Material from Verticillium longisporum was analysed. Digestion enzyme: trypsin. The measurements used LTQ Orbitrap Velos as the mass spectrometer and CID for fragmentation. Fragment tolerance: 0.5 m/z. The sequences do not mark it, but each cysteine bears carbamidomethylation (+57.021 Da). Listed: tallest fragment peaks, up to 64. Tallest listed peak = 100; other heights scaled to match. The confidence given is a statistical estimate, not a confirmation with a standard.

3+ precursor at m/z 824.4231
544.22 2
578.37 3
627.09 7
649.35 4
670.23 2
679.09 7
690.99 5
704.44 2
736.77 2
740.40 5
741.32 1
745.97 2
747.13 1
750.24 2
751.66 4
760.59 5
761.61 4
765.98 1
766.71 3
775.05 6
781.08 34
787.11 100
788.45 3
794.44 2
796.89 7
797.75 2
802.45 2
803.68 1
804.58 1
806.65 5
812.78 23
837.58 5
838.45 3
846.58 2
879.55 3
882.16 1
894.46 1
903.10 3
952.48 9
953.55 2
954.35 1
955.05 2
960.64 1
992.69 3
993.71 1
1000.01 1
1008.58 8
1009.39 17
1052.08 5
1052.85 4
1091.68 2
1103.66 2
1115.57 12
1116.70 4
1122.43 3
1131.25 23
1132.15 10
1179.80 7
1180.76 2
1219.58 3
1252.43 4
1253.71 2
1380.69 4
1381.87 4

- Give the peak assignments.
  y6 (578.37), y10 (952.48), y11 +Y (1115.57), y12++ +H (627.09), y14 +GA (1380.69), y14++ (690.99), y15++ +V (740.40), y16++ +I (796.89), y20++ (1008.58), y21++ +S (1052.08), y23++ +GT (1131.25), y24++ +P (1179.80), y24+++ (787.11), b9 (879.55), b10 +I (992.69), b14++ (679.09), b15++ +Y (760.59), y24-H2O+++ (781.08), y10 iso1 (953.55), b10 iso1 (993.71), y11 iso1 (1116.70), y14 iso1 (1381.87)

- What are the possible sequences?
  IPGTSPNLVIVGAHYDSTAGSSTAR, probability 99%

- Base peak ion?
  m/z 787.11 is y24+++: the last 24 residues (PGTSPNLVIVGAHYDSTAGSSTAR), charge 3+.

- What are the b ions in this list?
  b9, b10, b14 and b15.

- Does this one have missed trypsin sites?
  No site was missed.

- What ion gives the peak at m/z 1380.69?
  The peak at m/z 1380.69 belongs to y14, i.e. the last 14 residues (GAHYDSTAGSSTAR), charge 1+.